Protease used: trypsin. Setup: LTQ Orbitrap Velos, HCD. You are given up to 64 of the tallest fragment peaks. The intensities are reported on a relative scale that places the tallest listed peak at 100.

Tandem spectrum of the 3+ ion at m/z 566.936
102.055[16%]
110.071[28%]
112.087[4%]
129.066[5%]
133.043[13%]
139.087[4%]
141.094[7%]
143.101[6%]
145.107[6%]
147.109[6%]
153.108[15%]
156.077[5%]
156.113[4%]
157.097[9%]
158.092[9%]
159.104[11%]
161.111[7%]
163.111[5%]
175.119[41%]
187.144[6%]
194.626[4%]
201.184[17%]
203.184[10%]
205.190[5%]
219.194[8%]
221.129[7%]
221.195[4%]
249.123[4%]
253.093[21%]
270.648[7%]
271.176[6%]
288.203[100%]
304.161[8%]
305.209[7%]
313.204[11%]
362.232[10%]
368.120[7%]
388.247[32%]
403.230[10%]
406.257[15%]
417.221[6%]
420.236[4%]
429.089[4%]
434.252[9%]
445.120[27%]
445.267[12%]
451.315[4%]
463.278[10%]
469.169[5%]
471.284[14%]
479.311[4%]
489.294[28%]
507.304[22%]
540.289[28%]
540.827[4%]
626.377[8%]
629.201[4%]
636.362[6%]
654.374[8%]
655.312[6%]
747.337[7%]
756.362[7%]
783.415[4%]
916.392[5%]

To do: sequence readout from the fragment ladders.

The precursor at m/z 566.936, charge 3+, has a neutral mass of 1697.786 Da.

Stepping through the y ions from the C-terminus, beginning from water plus a proton (19.018):
y1 175.119: +156.101 = R
y2 288.203: +113.084 = L/I
y3 403.230: +115.027 = D
y4 540.289: +137.059 = H
y5 655.312: +115.023 = D
y6 756.362: +101.050 = T
y7 916.392: +160.030 = C(+57.02)
MH+ minus the last y ion: 782.40 = a gap that this step does not resolve

b ladder, read from the N-terminal end, beginning with a proton (1.007):
b1 406.257: +405.250 = T with the terminal +304.21
b2 507.304: +101.047 = T
b3 654.374: +147.070 = F
b4 783.415: +129.041 = E

Peptide match (itraq8)-TTFEC(cam)TDHDLR; calc. mass 1697.799 Da. Note that the steps do not separate L from I.

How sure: firm
Interpreted peaks: 102.055 imm(E), 110.071 imm(H), 112.087 imm(R-NH3), 133.043 imm(C(cam)), 158.092 y1-NH3, 175.119 y1, 221.129 internal-TF-CO, 249.123 internal-TF, 253.093 internal-DH, 270.648 y4^2, 271.176 y2-NH3, 288.203 y2, 305.209 whole tag, 368.120 internal-DHD, 403.230 y3, 406.257 b1, 469.169 internal-TDHD, 479.311 a2, 489.294 b2-H2O, 507.304 b2, 540.289 y4, 626.377 a3, 636.362 b3-H2O, 654.374 b3, 655.312 y5, 756.362 y6, 783.415 b4, 916.392 y7